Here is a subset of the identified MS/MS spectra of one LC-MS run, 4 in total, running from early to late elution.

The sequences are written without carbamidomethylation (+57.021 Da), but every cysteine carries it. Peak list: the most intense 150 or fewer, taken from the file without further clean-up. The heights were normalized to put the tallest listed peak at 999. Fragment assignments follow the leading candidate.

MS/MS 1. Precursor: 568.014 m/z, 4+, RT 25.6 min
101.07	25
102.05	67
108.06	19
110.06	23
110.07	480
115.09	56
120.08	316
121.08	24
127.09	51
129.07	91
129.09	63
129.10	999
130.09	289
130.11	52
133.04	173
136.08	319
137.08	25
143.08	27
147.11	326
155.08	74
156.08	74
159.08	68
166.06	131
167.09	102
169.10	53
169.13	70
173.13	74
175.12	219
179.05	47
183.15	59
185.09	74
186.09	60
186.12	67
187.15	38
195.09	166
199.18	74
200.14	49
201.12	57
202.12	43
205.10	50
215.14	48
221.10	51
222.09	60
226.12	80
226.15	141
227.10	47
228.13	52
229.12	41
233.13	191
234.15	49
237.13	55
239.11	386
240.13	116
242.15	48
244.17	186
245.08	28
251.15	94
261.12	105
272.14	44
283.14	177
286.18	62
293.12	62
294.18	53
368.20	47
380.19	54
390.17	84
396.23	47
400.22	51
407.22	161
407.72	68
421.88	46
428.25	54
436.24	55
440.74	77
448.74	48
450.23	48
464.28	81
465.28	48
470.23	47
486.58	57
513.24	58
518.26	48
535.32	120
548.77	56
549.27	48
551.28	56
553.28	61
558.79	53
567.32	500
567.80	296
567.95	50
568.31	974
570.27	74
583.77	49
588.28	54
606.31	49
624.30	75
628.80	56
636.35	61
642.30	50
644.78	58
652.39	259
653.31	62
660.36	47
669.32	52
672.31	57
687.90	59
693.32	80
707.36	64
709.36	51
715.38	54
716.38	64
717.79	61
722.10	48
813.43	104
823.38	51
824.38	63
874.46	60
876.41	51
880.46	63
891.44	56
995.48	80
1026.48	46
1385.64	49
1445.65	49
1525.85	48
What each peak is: [(147.11, "y1"), (464.28, "y4"), (535.32, "y5"), (880.46, "y8"), (440.74, "y8^2+"), (548.77, "y10^2+"), (628.80, "y11^2+"), (1385.64, "y12"), (693.32, "y12^2+"), (823.38, "y14^2+"), (239.11, "b2"), (624.30, "b6"), (129.10, "y1-H2O"), (130.09, "y1-NH3"), (221.10, "b2-H2O"), (606.31, "b6-H2O"), (995.48, "b9-H2O"), (390.17, "internal PYE"), (102.05, "imm. E"), (110.07, "imm. H"), (120.08, "imm. F"), (133.04, "imm. C(cam)"), (136.08, "imm. Y"), (121.08, "imm. F M+1"), (130.11, "y1-H2O M+1"), (137.08, "imm. Y M+1")]
Match: THAGEKPYECTDCGKAFGLK
Certainty: 0.90
Calculated mass: 2268.0303 Da; Backbone bonds with an ion: 9 of 19

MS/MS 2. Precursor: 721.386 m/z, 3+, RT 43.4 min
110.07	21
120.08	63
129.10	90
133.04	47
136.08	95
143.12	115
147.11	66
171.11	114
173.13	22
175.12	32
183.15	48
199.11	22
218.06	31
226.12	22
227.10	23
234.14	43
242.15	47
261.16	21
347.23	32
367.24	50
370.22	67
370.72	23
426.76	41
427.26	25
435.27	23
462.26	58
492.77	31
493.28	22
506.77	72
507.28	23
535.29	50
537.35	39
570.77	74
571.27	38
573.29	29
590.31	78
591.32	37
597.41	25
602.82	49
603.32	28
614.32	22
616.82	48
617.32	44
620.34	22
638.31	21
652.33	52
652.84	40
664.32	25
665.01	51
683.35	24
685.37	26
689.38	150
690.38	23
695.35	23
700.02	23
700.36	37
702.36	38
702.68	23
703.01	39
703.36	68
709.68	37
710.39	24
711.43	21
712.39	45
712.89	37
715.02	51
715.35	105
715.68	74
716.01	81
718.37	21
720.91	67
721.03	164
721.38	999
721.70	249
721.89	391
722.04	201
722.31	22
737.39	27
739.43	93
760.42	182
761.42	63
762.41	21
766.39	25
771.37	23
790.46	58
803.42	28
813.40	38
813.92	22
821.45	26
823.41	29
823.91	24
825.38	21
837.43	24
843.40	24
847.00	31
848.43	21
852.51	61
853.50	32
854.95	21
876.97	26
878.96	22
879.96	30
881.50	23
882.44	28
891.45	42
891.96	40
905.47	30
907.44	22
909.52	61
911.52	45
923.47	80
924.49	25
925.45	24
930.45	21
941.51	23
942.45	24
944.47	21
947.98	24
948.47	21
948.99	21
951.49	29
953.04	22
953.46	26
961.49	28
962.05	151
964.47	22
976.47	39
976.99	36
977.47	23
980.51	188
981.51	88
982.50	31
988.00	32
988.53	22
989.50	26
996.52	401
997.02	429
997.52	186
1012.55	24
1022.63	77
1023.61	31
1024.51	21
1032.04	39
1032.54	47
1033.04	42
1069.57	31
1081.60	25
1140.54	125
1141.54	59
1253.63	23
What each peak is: [(147.11, "y1"), (234.14, "y2"), (347.23, "y3"), (462.26, "y4"), (590.31, "y5"), (689.38, "y6"), (760.42, "y7"), (923.47, "y8"), (980.51, "y9"), (1140.54, "y10"), (570.77, "y10^2+"), (1253.63, "y11"), (813.40, "y15^2+"), (891.45, "y16^2+"), (947.98, "y17^2+"), (996.52, "y18^2+"), (1032.04, "y19^2+"), (171.11, "b2"), (537.35, "b5"), (909.52, "b9"), (1022.63, "b10"), (620.34, "b12^2+"), (737.39, "b14^2+"), (129.10, "y1-H2O"), (573.29, "y5-NH3"), (905.47, "y8-H2O"), (882.44, "y16-H2O^2+"), (988.00, "y18-NH3^2+"), (143.12, "a2"), (721.38, "precursor^3+"), (218.06, "internal CG"), (367.24, "internal PLR"), (120.08, "imm. F"), (133.04, "imm. C(cam)"), (136.08, "imm. Y"), (571.27, "y10^2+ M+1"), (690.38, "y6 M+1"), (761.42, "y7 M+1"), (981.51, "y9 M+1"), (997.02, "y18^2+ M+1"), (997.52, "y18^2+ M+2"), (1032.54, "y19^2+ M+1"), (1033.04, "y19^2+ M+2"), (1141.54, "y10 M+1")]
Match: VAPLRPGFALCGYAVQDISK
Certainty: 0.99
Calculated mass: 2161.1354 Da; Backbone bonds with an ion: 16 of 19

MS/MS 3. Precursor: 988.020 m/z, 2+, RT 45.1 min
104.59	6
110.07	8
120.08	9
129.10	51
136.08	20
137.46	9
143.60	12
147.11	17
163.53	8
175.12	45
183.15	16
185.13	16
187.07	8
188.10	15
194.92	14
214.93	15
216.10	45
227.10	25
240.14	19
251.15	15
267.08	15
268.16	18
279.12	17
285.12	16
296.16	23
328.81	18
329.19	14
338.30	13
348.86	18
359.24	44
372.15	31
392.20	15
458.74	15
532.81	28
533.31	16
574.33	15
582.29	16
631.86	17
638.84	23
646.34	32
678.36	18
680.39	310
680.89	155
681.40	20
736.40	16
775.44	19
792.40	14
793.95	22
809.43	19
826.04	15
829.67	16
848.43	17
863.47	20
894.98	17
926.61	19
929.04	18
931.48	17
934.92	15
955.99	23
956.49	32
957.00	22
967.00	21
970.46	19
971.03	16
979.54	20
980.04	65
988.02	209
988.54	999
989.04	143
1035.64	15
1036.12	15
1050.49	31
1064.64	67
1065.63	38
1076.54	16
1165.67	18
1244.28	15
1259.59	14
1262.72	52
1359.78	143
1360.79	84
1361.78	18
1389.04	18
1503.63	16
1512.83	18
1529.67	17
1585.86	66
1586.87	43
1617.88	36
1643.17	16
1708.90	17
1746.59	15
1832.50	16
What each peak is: [(175.12, "y1"), (1064.64, "y9"), (532.81, "y9^2+"), (1165.67, "y10"), (1262.72, "y11"), (631.86, "y11^2+"), (1359.78, "y12"), (680.39, "y12^2+"), (1585.86, "y14"), (216.10, "b2"), (574.33, "y10-H2O^2+"), (736.40, "y13-NH3^2+"), (285.12, "b3-H2O"), (372.15, "b4-H2O"), (188.10, "a2"), (227.10, "internal PE"), (268.16, "internal PGL"), (296.16, "internal PPT"), (120.08, "imm. F"), (533.31, "y9^2+ M+1"), (680.89, "y12^2+ M+1"), (681.40, "y12^2+ M+2"), (1065.63, "y9 M+1"), (1586.87, "y14 M+1")]
Match: NTSSPEPPTPGLKFSFLR
Certainty: 0.90
Calculated mass: 1974.0211 Da; Backbone bonds with an ion: 7 of 17

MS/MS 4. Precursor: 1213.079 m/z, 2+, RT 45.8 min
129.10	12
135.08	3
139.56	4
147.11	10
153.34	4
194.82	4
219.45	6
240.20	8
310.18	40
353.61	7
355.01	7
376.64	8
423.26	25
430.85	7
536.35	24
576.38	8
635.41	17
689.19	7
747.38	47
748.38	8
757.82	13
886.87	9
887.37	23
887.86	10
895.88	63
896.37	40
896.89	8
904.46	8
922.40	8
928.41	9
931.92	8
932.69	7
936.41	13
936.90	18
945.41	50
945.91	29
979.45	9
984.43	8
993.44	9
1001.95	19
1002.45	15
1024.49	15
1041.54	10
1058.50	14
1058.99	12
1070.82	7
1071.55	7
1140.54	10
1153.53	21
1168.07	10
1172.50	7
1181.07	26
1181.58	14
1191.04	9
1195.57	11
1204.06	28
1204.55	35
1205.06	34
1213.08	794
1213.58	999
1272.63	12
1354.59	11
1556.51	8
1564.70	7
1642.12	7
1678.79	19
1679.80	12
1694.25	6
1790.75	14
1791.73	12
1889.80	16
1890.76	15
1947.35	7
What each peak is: [(147.11, "y1"), (310.18, "y2"), (423.26, "y3"), (536.35, "y4"), (635.41, "y5"), (1071.55, "y8"), (1272.63, "y10"), (1678.79, "y13"), (747.38, "b6"), (1024.49, "b8"), (1153.53, "b9"), (1354.59, "b11"), (757.82, "b12^2+"), (1790.75, "b14"), (895.88, "b14^2+"), (1889.80, "b15"), (945.41, "b15^2+"), (1001.95, "b16^2+"), (1058.50, "b17^2+"), (129.10, "y1-H2O"), (886.87, "b14-H2O^2+"), (887.37, "b14-NH3^2+"), (936.41, "b15-H2O^2+"), (936.90, "b15-NH3^2+"), (993.44, "b16-NH3^2+"), (1204.06, "precursor-H2O^2+"), (1213.08, "precursor^2+"), (748.38, "b6 M+1"), (896.37, "b14^2+ M+1"), (945.91, "b15^2+ M+1"), (1002.45, "b16^2+ M+1"), (1058.99, "b17^2+ M+1"), (1204.55, "precursor-H2O^2+ M+1"), (1205.06, "precursor-H2O^2+ M+2"), (1213.58, "precursor^2+ M+1"), (1679.80, "y13 M+1")]
Match: VRQTFDNYESNCFEVLLYK
Certainty: 0.99
Calculated mass: 2424.1420 Da; Backbone bonds with an ion: 10 of 18

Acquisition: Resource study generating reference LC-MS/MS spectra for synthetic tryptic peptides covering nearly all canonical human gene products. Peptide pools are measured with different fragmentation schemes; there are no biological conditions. Sample details: run type: standard. Fragmentation: HCD. The sample consists of synthetic peptides.